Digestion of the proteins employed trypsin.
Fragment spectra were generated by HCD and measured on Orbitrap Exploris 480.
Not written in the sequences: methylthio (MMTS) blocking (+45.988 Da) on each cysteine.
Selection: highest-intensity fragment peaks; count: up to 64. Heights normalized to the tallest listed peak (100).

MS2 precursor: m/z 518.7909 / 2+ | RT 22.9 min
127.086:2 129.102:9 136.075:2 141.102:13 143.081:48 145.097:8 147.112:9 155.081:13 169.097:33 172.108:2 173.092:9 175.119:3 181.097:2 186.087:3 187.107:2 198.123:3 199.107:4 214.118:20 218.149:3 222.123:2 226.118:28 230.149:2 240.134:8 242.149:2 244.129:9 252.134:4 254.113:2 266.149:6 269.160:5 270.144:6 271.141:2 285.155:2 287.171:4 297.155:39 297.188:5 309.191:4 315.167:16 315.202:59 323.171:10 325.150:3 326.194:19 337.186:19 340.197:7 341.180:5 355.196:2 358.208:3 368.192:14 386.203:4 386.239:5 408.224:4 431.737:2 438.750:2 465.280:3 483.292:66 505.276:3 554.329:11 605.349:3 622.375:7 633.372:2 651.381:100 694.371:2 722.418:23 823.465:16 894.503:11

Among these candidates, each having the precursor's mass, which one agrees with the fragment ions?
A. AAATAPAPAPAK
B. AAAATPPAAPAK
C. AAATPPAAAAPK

A: AAATAPAPAPAK. Matching the b and y ions to the spectrum gives 15 for A, 13 for B and 9 for C.

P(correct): 99%
Fragment matches:
y1-18	129.102
int. AP-28	141.102
b2	143.081
int. AT-28	145.097
y1	147.112
int. AT-18	155.081
int. AP	169.097
int. AT	173.092
b3	214.118
y2	218.149
int. AAT-18	226.118
int. APA	240.134
int. AAT	244.129
int. TAP-18	252.134
int. PAP	266.149
int. TAP	270.144
a4	287.171
b4-18	297.155
b4	315.167
y3	315.202
y7^2+	326.194
int. APAP	337.186
int. ATAP	341.180
a5	358.208
b5-18	368.192
b5	386.203
y4	386.239
y10-18^2+	438.750
y5	483.292
int. PAPAPA	505.276
y6	554.329
y7	651.381
y8	722.418
y9	823.465
y10	894.503